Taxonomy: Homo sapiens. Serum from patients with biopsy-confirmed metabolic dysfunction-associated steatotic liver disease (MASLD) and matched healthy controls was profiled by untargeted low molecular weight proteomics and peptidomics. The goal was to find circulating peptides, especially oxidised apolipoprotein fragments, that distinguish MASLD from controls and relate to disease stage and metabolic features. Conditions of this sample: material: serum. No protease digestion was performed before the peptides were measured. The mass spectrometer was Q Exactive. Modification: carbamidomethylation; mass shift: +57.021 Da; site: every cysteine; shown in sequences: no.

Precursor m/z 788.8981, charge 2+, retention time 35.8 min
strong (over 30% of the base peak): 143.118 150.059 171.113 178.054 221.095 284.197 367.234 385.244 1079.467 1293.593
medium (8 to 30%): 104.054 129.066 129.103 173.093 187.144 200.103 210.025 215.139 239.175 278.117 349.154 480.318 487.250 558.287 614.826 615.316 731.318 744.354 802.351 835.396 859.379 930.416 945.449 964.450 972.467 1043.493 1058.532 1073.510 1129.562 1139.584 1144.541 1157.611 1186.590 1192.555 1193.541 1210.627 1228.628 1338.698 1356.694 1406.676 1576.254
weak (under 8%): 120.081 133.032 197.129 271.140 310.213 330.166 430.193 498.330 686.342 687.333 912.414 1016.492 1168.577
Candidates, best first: {"AVLTIDEKGTEAAGAM": "99%"}
Modified residues: none
Elemental formula: C66H113N17O25S
Calculated monoisotopic mass: 1575.7814 Da
Source protein: Alpha-1-antitrypsin (SERPINA1, P01009)
Protein positions: 360-375
Precursor neutral mass: 1575.782 Da
Residues whose order the peaks leave open: A1-V2, K8-E11
Peak assignments:
150.06	y1+
171.11	b2+
143.12	a2+
367.23	b4-H2O+
385.24	b4+
1079.47	y11+
1293.59	y13+
284.20	b3+
221.10	y2+
480.32	b5-H2O+
1157.61	b11+
215.14	internal LT
200.10	internal AAG
1356.69	b14+
1338.70	b14-H2O+
1139.58	b11-H2O+
1192.56	y12+
187.14	internal LT-CO
278.12	y3+
1406.68	y14+
1210.63	b12-H2O+
1228.63	b12+
129.07	internal AG
964.45	y10+
349.15	y4+
835.40	y9+
104.05	immonium M
614.83	b12++
197.13	internal LT-H2O
330.17	internal TID
498.33	b5+
271.14	internal AAGA
430.19	internal DEKG